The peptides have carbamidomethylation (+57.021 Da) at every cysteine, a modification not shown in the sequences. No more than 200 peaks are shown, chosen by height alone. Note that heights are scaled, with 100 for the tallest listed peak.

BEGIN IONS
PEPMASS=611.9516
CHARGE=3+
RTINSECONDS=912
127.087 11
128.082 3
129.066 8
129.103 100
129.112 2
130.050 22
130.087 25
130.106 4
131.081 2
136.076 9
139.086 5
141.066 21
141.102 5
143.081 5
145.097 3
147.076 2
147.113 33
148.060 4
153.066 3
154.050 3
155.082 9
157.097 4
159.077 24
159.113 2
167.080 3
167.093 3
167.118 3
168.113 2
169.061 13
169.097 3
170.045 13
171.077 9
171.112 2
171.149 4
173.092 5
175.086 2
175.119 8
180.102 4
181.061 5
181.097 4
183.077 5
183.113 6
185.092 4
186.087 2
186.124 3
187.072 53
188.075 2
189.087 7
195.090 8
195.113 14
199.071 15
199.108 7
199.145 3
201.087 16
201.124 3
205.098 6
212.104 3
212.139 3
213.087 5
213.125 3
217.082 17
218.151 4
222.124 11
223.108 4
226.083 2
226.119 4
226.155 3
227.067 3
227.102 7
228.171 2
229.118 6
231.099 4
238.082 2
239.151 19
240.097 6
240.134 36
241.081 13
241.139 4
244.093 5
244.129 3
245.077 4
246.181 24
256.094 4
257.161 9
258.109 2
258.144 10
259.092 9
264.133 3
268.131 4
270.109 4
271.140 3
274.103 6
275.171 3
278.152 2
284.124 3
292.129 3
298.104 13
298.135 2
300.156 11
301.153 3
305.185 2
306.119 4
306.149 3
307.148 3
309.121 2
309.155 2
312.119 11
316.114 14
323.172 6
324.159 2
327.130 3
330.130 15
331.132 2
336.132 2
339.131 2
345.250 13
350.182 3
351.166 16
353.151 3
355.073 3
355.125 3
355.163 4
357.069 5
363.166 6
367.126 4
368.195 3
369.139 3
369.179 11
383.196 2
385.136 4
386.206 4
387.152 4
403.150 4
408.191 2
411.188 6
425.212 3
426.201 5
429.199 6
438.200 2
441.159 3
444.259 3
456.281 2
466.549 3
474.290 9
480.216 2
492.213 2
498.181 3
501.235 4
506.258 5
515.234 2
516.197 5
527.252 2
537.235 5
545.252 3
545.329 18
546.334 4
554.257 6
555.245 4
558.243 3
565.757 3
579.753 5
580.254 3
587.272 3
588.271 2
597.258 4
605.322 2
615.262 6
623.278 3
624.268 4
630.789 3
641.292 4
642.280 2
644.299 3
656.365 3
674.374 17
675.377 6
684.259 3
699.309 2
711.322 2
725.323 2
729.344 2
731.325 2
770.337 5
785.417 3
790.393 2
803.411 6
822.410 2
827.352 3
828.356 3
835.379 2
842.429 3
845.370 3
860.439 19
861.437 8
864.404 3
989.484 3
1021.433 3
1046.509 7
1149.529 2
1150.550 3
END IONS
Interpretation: QKEGESEGEGEEAEVVK, 0.99
Monoisotopic mass: 1832.8276 Da; Precursor error: +2.9 ppm; Cleavages seen: 12 of 16; Stretches of unproven order: Q1-K2, G4-E7
Labelled peaks:
ion	m/z
y1-H2O+	129.103
y1-NH3+	130.087
y1+	147.113
b3-NH3++	185.092
int GEG-H2O	226.083
y2-H2O+	228.171
b2-H2O+	239.151
b2-NH3+	240.134
b2-NH3+ isotope	241.139
int GEG	244.093
y2+	246.181
int GES-H2O	256.094
b2+	257.161
int GES	274.103
int EGE-H2O	298.104
int AEV	300.156
int EEA-H2O	312.119
int EGE	316.114
int EEA	330.130
int EEA isotope	331.132
y3+	345.250
b3-H2O+	368.195
b3-NH3+	369.179
b3+	386.206
int GEEA	387.152
b4-H2O+	425.212
b4-NH3+	426.201
int EAEV	429.199
y4-H2O+	456.281
y4+	474.290
y10-NH3++	515.234
y5+	545.329
y5+ isotope	546.334
b5-H2O+	554.257
b5-NH3+	555.245
y11-NH3++	579.753
y11-NH3++ isotope	580.254
y12-NH3++	623.278
b6-H2O+	641.292
b6-NH3+	642.280
y6-H2O+	656.365
y6+	674.374
y6+ isotope	675.377
b7-H2O+	770.337
y7-H2O+	785.417
y7+	803.411
b8-H2O+	827.352
b8-H2O+ isotope	828.356
y8-H2O+	842.429
b8+	845.370
y8+	860.439
y8+ isotope	861.437
y9+	989.484
y10+	1046.509

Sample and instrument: enzyme=trypsin. The method of fragmentation was HCD.